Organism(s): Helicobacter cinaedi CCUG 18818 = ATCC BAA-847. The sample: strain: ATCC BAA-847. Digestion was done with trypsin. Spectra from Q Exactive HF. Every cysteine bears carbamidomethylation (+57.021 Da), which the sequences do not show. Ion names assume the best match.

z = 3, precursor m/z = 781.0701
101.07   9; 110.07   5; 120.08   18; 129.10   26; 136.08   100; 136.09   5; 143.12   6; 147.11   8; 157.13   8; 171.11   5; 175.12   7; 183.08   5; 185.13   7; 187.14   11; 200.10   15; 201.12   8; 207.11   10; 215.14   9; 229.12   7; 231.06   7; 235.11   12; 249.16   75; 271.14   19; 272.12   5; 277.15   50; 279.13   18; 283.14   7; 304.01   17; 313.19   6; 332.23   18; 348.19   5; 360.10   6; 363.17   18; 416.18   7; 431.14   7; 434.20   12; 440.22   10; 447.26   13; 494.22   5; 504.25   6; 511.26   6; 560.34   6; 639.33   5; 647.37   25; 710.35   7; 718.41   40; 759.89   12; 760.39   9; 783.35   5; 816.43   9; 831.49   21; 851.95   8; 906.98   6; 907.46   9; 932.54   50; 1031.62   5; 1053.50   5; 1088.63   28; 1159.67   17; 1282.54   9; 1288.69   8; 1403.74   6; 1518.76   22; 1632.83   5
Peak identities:
Imm-Q: 101.07
y1-H2O: 129.10
Imm-Y: 136.08
y1: 147.11
internal AI-CO: 157.13
internal AI: 185.13
internal TL-CO: 187.14
internal AQ: 200.10
internal VT: 201.12
internal YA-CO: 207.11
internal TL: 215.14
internal IN[+0.9840]: 229.12
internal N[+0.9840]D: 231.06
internal YA: 235.11
a2: 249.16
internal AQA: 271.14
b2: 277.15
internal QAI: 313.19
y3: 332.23
internal LYA: 348.19
internal N[+0.9840]DE: 360.10
internal YAQ: 363.17
internal N[+0.9840]DEA: 431.14
internal YAQA: 434.20
b3: 440.22
y4: 447.26
b4: 511.26
y5: 560.34
y6: 647.37
b6: 710.35
y7: 718.41
y15++: 759.89
y16++: 816.43
y8: 831.49
y17++: 851.95
y18-H2O++: 906.98
y18-NH3++: 907.46
y9: 932.54
y10: 1031.62
b9: 1053.50
y11: 1088.63
y12: 1159.67
y13: 1288.69
y14: 1403.74
y15: 1518.76
Candidate sequences:
1. YLYAQAIN[+0.9840]DEAGVTLASIDGKK	0.99
Theoretical neutral mass: 2340.1849 Da
Precursor mass error: +1.5 ppm
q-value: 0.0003
Protein: Large ribosomal subunit protein uL18 (rplR, A0AAI8MM60)
Organism: Helicobacter cinaedi